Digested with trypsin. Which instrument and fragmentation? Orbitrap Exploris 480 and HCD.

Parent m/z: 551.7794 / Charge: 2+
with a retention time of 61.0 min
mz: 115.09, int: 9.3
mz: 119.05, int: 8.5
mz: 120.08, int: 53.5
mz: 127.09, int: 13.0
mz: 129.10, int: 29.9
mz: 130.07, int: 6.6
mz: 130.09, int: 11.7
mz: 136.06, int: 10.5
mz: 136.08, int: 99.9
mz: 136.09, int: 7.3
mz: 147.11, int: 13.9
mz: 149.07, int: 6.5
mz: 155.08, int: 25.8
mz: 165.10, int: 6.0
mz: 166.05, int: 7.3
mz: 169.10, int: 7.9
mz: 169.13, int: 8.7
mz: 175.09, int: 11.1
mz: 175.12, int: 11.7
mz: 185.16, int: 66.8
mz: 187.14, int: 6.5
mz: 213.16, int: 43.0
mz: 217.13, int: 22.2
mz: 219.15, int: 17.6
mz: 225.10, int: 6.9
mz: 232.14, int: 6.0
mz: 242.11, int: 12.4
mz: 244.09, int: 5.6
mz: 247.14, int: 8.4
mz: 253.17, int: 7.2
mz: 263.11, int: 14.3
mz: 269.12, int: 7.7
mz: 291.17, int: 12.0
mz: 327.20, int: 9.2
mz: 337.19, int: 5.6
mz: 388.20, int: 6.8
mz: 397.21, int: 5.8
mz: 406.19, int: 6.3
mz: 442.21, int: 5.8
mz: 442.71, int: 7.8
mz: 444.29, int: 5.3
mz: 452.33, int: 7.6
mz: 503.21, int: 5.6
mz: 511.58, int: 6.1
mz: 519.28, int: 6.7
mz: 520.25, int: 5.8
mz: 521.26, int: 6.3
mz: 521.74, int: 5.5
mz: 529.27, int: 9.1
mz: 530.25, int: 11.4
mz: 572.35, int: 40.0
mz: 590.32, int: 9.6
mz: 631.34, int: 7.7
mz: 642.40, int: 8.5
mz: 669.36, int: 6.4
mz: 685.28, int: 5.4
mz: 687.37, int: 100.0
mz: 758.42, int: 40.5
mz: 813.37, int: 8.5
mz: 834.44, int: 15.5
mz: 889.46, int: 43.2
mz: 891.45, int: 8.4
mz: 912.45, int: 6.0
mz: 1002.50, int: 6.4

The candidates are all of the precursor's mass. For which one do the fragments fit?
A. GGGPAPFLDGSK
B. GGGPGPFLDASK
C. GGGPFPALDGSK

C.

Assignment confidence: very high
Interpreted peaks: [(120.08, "imm F"), (129.10, "y1-H2O"), (130.09, "y1-NH3"), (147.11, "y1"), (269.12, "b4"), (291.17, "y3"), (397.21, "int PALD"), (406.19, "y4"), (519.28, "y5"), (590.32, "y6"), (669.36, "y7-H2O"), (687.37, "y7"), (834.44, "y8")]